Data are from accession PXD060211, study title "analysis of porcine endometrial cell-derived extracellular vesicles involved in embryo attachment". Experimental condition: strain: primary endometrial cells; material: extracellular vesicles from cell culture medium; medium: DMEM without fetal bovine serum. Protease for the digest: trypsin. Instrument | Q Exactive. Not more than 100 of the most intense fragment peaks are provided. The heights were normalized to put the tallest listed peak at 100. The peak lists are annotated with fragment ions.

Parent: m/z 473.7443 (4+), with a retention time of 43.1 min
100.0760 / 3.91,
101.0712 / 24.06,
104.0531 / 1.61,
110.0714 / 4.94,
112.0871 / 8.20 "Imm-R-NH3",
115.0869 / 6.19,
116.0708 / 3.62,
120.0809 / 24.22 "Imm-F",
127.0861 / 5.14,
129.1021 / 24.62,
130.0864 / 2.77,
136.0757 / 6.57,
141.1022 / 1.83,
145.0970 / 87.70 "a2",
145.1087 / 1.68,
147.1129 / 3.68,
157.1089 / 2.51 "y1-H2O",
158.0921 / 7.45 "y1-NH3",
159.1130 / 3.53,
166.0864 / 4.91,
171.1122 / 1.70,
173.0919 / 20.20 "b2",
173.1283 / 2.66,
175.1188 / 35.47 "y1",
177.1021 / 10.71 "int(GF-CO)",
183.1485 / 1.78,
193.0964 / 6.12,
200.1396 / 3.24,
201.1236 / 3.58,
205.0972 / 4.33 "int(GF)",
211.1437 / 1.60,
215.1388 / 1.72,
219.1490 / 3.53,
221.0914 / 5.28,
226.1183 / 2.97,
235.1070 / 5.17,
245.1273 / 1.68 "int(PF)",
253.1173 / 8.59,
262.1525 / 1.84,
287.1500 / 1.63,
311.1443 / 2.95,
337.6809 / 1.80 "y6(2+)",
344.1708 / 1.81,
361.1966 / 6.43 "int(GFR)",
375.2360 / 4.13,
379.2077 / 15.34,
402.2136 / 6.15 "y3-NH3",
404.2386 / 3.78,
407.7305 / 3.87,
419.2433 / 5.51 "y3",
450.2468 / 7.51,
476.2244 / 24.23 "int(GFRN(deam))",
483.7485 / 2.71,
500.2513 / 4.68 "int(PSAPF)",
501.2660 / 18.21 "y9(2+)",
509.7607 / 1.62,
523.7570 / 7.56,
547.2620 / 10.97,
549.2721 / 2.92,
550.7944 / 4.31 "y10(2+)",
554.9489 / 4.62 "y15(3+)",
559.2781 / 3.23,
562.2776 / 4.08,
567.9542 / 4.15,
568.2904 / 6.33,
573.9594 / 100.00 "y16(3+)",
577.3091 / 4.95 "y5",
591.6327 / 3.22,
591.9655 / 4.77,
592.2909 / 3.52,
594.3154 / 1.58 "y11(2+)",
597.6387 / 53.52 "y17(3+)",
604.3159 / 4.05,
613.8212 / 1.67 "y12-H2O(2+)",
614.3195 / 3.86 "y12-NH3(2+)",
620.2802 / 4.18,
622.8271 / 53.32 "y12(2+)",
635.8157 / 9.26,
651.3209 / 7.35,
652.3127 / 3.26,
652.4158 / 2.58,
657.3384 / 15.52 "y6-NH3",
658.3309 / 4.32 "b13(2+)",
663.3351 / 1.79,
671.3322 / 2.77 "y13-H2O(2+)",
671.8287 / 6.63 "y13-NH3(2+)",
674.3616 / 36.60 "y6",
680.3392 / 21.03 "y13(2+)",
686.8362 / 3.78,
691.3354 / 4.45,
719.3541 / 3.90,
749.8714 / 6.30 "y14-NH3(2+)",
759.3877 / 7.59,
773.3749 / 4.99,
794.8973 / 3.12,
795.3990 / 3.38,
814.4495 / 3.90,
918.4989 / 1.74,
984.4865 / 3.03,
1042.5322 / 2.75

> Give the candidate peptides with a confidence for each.
TAGFRN(deam)GSVGNRPSAPFR
Confidence: 0.99

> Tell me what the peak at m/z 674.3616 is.
m/z 674.3616 is due to y6, that is, the last 6 residues (PSAPFR), charge 1+.

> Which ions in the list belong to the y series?
y1, y3, y5, y6, y9, y10, y11, y12, y13, y15, y16 and y17.